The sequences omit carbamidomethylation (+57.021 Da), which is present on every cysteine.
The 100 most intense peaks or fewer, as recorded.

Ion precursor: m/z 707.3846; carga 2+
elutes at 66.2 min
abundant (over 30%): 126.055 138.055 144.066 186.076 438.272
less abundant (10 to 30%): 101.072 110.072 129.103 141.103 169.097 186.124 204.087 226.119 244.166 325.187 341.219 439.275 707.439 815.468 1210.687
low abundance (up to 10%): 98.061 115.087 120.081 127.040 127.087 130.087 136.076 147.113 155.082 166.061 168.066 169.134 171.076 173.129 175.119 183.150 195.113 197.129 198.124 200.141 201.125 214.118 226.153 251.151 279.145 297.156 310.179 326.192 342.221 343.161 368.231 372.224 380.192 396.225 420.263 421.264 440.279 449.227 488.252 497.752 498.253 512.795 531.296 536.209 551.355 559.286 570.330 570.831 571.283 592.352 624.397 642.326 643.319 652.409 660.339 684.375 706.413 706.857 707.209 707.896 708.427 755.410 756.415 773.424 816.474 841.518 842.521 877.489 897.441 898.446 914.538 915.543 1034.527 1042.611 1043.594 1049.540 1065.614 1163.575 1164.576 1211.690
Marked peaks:
147.113: y1
244.166: y2
341.219: y3
438.272: y4
551.355: y5
652.409: y6
815.468: y7
914.538: y8
570.330: y10^2
169.097: b2
297.156: b3
396.225: b4
559.286: b5
660.339: b6
773.424: b7
129.103: y1-H2O
130.087: y1-NH3
420.263: y4-H2O
512.795: y9-H2O^2
279.145: b3-H2O
642.326: b6-H2O
755.410: b7-H2O
141.103: a2
368.231: a4
531.296: a5
138.055: HexNAc fragment
144.066: HexNAc fragment
168.066: HexNAc-2H2O
186.076: HexNAc-H2O
204.087: HexNAc
1210.687: Y0
195.113: internal PP
198.124: internal PQ-CO
226.119: internal PQ
325.187: internal PQV
488.252: internal PQVY
101.072: Imm-Q
136.076: Imm-Y
326.192: internal PQV iso1
342.221: y3 iso1
439.275: y4 iso1
440.279: y4 iso2
570.831: y10^2 iso1
756.415: b7-H2O iso1
816.474: y7 iso1
915.543: y8 iso1
1211.690: Y0 iso1
Match: APQVYT[Glycan:O-HexNAc1]IPPPK - 90%
Modified residues: O-linked sugar of composition HexNAc1 on T6
Precursor mass error: -0.3 ppm
Intensity explained: 69%
Cleavages seen: 10 of 10
Residues whose order the peaks leave open: none

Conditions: The protease here was trypsin. The instrument in this experiment was Q Exactive HF; ions were fragmented by HCD.